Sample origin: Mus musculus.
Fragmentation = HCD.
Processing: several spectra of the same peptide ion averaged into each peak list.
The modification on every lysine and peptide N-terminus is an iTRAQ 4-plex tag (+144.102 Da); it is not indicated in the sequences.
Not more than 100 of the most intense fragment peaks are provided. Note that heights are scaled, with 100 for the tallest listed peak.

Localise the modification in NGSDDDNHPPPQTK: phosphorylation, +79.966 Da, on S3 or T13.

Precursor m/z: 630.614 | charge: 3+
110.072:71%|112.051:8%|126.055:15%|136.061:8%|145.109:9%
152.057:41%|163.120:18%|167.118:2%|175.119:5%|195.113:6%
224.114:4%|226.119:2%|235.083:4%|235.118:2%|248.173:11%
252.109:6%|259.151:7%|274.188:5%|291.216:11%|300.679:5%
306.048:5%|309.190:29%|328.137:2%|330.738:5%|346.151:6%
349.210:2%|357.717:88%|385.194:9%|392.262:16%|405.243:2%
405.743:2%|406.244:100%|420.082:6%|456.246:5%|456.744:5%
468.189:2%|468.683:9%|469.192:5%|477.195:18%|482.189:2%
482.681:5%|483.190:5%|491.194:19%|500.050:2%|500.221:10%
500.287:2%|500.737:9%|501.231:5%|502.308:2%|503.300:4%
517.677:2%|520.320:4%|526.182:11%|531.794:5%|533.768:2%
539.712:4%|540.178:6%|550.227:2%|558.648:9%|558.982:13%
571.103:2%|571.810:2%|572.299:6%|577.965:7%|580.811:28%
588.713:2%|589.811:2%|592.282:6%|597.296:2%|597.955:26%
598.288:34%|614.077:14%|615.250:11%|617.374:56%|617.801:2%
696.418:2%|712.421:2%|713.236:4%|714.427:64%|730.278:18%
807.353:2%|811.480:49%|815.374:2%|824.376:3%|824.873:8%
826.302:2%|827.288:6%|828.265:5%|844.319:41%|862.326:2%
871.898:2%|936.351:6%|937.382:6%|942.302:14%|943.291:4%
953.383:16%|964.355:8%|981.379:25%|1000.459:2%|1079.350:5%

The peptide is NGS(ph)DDDNHPPPQTK, with the modification on S3. The assignment to S3 agrees with y_5++ at 357.717, y_6++ at 406.244 and y_5 at 714.427, while the assignment to T13 does not.

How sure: very high, 99%
Ion assignments:
* 110.07 = H immonium
* 145.11 = cleaved tag
* 167.12 = internal PP-CO
* 195.11 = internal PP
* 224.11 = internal NH-CO
* 226.12 = internal PQ
* 235.12 = internal HP
* 252.11 = internal NH
* 259.15 = b_1
* 274.19 = y_1-NH3
* 291.22 = y_1
* 300.68 = y_4-NH3++
* 309.19 = y_4++
* 357.72 = y_5++
* 385.19 = b_3-H3PO4
* 392.26 = y_2
* 406.24 = y_6++
* 491.19 = b_8-H3PO4++
* 500.22 = b_4-H3PO4
* 501.23 = b_4-H3PO4 isotope
* 502.31 = y_3-H2O
* 503.30 = y_3-NH3
* 520.32 = y_3
* 531.79 = y_8++
* 539.71 = b_9-H3PO4++
* 540.18 = b_8++
* 588.71 = b_9++
* 597.96 = parent-H3PO4+++
* 598.29 = parent-H3PO4+++ isotope
* 615.25 = b_5-H3PO4
* 617.37 = y_4
* 696.42 = y_5-H2O
* 713.24 = b_5
* 714.43 = y_5
* 730.28 = b_6-H3PO4
* 811.48 = y_6
* 828.27 = b_6
* 844.32 = b_7-H3PO4
* 942.30 = b_7
* 943.29 = b_7 isotope
* 981.38 = b_8-H3PO4
* 1079.35 = b_8